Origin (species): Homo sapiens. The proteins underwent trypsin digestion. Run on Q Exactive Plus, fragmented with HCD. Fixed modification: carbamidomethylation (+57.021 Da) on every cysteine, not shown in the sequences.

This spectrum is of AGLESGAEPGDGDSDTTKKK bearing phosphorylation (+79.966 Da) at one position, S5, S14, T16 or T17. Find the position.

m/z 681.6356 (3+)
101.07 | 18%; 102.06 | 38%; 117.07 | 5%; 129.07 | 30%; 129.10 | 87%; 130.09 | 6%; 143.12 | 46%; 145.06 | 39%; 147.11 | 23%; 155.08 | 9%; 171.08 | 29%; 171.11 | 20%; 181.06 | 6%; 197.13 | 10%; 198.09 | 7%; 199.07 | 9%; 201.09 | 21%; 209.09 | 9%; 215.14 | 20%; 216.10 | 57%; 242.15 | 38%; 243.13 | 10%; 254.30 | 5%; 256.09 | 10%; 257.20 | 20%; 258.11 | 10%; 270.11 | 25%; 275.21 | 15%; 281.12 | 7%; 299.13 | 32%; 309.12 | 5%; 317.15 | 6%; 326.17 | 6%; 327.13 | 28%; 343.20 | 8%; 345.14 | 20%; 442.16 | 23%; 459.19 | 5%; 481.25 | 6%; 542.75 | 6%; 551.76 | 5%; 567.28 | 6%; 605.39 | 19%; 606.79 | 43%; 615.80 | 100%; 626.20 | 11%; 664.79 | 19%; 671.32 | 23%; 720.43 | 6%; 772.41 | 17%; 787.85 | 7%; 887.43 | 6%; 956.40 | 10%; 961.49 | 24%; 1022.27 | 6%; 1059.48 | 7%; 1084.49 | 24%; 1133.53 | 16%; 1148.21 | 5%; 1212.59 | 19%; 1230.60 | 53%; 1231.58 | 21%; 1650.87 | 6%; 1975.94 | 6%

Take y5 at 605.39 and y6 at 720.43: this evidence fits S14 and not T16. With the modification on S14 there is a fit to y5 at 605.39 and y6 at 720.43; with it on T17 there is not. Take y12²⁺ at 664.79, y7 at 887.43 and y9 at 1059.48: this evidence fits S14 and not S5. Modified at S14: AGLESGAEPGDGDS[Phospho]DTTKKK.

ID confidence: 98%
What each peak is:
615.80  y12-H3PO4²⁺
129.10  y1-H2O
216.10  internal SGA
1230.60  y12-H3PO4
242.15  b3
102.06  imm E
129.07  b2
327.13  internal PGDG
270.11  internal PGD
961.49  y9-H3PO4
442.16  internal PGDGD
147.11  y1
257.20  y2-H2O
345.14  internal ESGA
605.39  y5
664.79  y12²⁺
101.07  a2
1133.53  y11-H3PO4
275.21  y2
258.11  internal GAE
1059.48  y9
198.09  internal SGA-H2O
887.43  y7
481.25  y9-H3PO4²⁺
130.09  y1-NH3
567.28  y11-H3PO4²⁺
720.43  y6